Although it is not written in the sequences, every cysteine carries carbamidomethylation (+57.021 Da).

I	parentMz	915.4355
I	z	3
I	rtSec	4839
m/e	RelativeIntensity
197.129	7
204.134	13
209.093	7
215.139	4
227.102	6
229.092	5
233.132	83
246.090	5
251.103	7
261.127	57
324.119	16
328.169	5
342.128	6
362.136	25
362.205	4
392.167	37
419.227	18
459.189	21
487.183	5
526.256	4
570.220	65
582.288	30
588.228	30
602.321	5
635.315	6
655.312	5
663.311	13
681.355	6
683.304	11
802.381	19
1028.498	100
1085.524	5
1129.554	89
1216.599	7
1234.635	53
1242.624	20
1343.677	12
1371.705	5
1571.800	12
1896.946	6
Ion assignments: y2 +GK = 204.134 | y4 +GT = 362.205 | y5 +G = 419.227 | y6 +Y = 582.288 | y7 +V = 681.355 | y12 = 1234.635 | y13 +H = 1371.705 | y15 +AE = 1571.800 | y18 +PEV = 1896.946 | b2 +M[Oxidation]L = 261.127 | b3 +M = 392.167 | b2-CH4SO = 197.129 | b3-CH4SO = 328.169 | a2 = 233.132 | DPE-H2O internal = 324.119 | DPE internal = 342.128 | PEVAE internal = 526.256 | PEVAEH internal = 663.311
Peptide: M[Oxidation]LMNNLDPEVAEHPEDLVVYGGTGK - probable, 85%
PTMs: oxidation on M1; Calculated monoisotopic mass: 2743.2833 Da; Share of listed intensity explained: 45%; Source protein: Urocanate hydratase (hutU, A0AAJ6ANV2); Protein positions: 33-57; Observed mass: 2743.285 Da

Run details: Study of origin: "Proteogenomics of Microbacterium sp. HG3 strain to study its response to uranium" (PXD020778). The sample material stems from Microbacterium sp. Sample details: strain: HG3. Enzyme: trypsin. Measurements were performed with Q Exactive HF as the instrument.